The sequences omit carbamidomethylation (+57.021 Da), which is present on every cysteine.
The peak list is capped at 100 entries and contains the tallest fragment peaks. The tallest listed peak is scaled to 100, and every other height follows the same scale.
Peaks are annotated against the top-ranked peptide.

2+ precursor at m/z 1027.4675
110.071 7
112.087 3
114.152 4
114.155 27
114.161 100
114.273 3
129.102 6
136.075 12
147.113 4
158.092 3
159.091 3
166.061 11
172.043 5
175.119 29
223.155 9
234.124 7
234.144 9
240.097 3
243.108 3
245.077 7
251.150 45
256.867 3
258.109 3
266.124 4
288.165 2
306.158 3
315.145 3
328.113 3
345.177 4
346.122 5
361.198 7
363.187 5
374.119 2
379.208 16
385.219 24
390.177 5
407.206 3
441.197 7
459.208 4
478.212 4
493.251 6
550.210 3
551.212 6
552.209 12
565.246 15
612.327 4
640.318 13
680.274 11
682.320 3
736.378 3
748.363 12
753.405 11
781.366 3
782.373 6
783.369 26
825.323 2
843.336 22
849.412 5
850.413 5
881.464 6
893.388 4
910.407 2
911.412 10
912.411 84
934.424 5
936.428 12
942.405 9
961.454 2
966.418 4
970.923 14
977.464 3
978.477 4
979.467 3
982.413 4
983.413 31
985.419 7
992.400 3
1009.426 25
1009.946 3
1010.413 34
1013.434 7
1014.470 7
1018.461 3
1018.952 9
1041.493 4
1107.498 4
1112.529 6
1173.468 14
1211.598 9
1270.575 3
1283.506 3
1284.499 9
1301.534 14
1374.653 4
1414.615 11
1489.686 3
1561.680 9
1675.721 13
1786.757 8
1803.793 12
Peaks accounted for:
| m/z | ion |
|---|---|
| 147.113 | y1 |
| 234.144 | y2 |
| 363.187 | y3 |
| 478.212 | y4 |
| 565.246 | y5 |
| 680.274 | y6 |
| 843.336 | y7 |
| 942.405 | y8 |
| 1013.434 | y9 |
| 1173.468 | y10 |
| 1301.534 | y11 |
| 1414.615 | y12 |
| 1561.680 | y13 |
| 1675.721 | y14 |
| 1803.793 | y15 |
| 970.923 | y16++ |
| 251.150 | b2 |
| 379.208 | b3 |
| 493.251 | b4 |
| 640.318 | b5 |
| 753.405 | b6 |
| 881.464 | b7 |
| 1041.493 | b8 |
| 1112.529 | b9 |
| 1211.598 | b10 |
| 1374.653 | b11 |
| 1489.686 | b12 |
| 129.102 | y1-H2O |
| 345.177 | y3-H2O |
| 825.323 | y7-H2O |
| 1284.499 | y11-NH3 |
| 1786.757 | y15-NH3 |
| 893.388 | y15-H2O++ |
| 361.198 | b3-H2O |
| 736.378 | b6-NH3 |
| 223.155 | a2 |
| 612.327 | a5 |
| 1018.461 | p-H2O++ |
| 1018.952 | p-NH3++ |
| 390.177 | QNF internal |
| 110.071 | immonium H |
| 136.075 | immonium Y |
Shortlist:
1. LHQNFIQCAVYDSDESK (prob. 0.99)
PTMs: only the fixed ones
Theoretical neutral mass: 2052.9211 Da
Precursor mass error: -0.3 ppm
Explained intensity: 39%
Backbone bonds with an ion: 16 of 16
Measured neutral mass: 2052.920 Da

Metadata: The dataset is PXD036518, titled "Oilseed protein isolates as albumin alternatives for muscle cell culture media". Sample conditions: organism: Glycine max; material: soybean protein isolate; extract: alkaline extraction, acid precipitation, soluble at pH 7.2, ultrafiltration 3 kDa. The digestion used trypsin. Acquisition: HCD on Orbitrap Exploris 480.